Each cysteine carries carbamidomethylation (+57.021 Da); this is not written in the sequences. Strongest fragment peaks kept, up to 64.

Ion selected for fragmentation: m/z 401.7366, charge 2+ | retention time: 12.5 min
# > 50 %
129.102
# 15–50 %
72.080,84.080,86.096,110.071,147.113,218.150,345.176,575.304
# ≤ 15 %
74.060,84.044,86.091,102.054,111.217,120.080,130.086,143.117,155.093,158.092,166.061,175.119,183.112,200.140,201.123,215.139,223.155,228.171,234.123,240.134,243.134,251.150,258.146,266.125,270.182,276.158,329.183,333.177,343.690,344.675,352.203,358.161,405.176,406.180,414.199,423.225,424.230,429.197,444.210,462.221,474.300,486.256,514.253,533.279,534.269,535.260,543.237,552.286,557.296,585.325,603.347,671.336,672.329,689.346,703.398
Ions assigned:
72.080 → V immonium
84.044 → E-H2O immonium
84.080 → K-NH3 immonium
86.096 → L/I immonium
102.054 → E immonium
129.102 → y1-H2O
130.086 → y1-NH3
147.113 → y1
200.140 → y2-H2O
201.123 → y2-NH3
218.150 → y2
228.171 → b2
333.177 → y3
343.690 → y6-NH3++
352.203 → y6++
358.161 → int. LED
429.197 → int. LEDA
444.210 → y4-H2O
462.221 → y4
486.256 → int. KLED
557.296 → y5-H2O
575.304 → y5
585.325 → b5
703.398 → y6
Proposed sequence: VKLEDAK
How sure: almost certain
Modified residues: none
Elemental formula: C35H63N9O12
Mass error: -1.2 ppm
Intensity explained: 66%
Bond coverage: 6 of 6
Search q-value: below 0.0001
Organism: Toxoplasma gondii
Neutral mass: 801.459 Da

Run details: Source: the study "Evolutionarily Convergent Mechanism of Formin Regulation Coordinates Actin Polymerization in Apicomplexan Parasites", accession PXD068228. The specimen is from Toxoplasma gondii ME49. Sample conditions: strain: ME49; extract: in-gel tryptic digest. Digest: trypsin. Spectra were acquired on Orbitrap Eclipse.